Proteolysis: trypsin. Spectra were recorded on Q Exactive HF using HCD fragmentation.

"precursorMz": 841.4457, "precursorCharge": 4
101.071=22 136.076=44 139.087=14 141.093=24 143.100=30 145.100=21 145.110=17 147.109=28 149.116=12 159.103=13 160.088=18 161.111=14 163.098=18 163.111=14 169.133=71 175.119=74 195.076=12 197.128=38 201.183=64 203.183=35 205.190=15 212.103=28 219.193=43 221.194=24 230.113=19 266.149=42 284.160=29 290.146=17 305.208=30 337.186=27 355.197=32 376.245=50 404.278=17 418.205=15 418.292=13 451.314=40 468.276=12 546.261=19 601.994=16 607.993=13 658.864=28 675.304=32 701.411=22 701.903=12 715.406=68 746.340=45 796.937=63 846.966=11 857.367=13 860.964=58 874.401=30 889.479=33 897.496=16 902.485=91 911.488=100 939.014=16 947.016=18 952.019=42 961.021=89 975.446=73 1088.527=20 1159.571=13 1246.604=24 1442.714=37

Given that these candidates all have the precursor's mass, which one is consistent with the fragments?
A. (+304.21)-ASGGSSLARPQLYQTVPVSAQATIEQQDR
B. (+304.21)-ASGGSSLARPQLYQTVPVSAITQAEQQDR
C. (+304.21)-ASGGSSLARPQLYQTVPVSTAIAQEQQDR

The answer is B. b and y ion matches: 16 for A, 19 for B and 16 for C.

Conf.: 0.99
Peaks accounted for:
175.119: y1
290.146: y2
418.205: y3
546.261: y4
675.304: y5
746.340: y6
874.401: y7
975.446: y8
1088.527: y9
1159.571: y10
1246.604: y11
1442.714: y13
376.245: b1
658.864: b11++
715.406: b12++
796.937: b13++
860.964: b14++
911.488: b15++
961.021: b16++
857.367: y7-NH3
902.485: b15-H2O++
952.019: b16-H2O++
169.133: internal VP-CO
197.128: internal VP
212.103: internal QT-H2O
230.113: internal QT
266.149: internal PVS-H2O
284.160: internal PVS
355.197: internal PVSA
101.071: imm Q
136.076: imm Y